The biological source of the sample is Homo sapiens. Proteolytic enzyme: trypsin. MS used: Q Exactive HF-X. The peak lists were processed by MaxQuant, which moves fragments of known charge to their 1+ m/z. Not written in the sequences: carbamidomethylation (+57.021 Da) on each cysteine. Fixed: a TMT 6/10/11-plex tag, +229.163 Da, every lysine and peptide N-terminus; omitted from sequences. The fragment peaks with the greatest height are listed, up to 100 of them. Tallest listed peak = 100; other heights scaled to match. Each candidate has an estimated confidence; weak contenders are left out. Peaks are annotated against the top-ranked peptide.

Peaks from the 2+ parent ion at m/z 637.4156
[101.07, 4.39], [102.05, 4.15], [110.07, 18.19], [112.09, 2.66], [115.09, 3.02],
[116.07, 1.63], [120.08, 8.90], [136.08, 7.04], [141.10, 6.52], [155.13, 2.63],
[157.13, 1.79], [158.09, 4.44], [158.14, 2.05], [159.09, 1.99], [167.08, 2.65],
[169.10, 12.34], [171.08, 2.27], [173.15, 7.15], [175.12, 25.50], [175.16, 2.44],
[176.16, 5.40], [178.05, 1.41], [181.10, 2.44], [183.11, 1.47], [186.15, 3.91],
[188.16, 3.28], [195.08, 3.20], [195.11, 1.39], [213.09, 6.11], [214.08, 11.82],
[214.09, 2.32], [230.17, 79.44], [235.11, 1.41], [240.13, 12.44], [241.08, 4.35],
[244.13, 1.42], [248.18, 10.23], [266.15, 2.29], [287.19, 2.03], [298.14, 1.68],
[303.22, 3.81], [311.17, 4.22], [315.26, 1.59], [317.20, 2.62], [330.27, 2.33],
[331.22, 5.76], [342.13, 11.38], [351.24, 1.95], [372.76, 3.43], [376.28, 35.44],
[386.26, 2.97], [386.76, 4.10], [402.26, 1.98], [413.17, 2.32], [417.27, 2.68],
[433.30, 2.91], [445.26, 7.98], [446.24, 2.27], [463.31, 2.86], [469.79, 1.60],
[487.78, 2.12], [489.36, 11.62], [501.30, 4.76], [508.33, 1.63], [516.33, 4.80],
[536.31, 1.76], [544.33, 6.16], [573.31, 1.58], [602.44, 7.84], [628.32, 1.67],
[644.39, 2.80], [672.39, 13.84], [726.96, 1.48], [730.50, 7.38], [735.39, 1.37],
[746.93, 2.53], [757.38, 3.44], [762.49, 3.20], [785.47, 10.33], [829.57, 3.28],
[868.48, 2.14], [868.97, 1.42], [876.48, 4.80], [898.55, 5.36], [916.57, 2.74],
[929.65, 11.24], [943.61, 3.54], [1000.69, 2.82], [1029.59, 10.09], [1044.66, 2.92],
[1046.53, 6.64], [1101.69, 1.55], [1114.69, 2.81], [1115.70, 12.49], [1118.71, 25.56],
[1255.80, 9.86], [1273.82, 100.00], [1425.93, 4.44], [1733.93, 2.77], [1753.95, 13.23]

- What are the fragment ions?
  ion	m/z
y1	376.28
y2	489.36
y3	602.44
y4	730.50
y5	829.57
y6	943.61
b1	331.22
b2	445.26
b3	544.33
b4	672.39
b5	785.47
b6	898.55
a1	303.22
a2	417.27
a3	516.33
a4	644.39
prec	1273.82
imm(Q)	101.07
cleaved tag	230.17

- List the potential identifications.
  TNVQLLK
Confidence: very strong
Alternatives: none

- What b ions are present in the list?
  b1, b2, b3, b4, b5 and b6.

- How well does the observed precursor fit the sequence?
  The m/z calculates to 637.4158, so the error is -0.4 ppm.

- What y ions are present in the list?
  y1, y2, y3, y4, y5 and y6.

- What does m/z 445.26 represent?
  m/z 445.26 corresponds to b2, i.e. the first 2 residues (TN), charge 1+.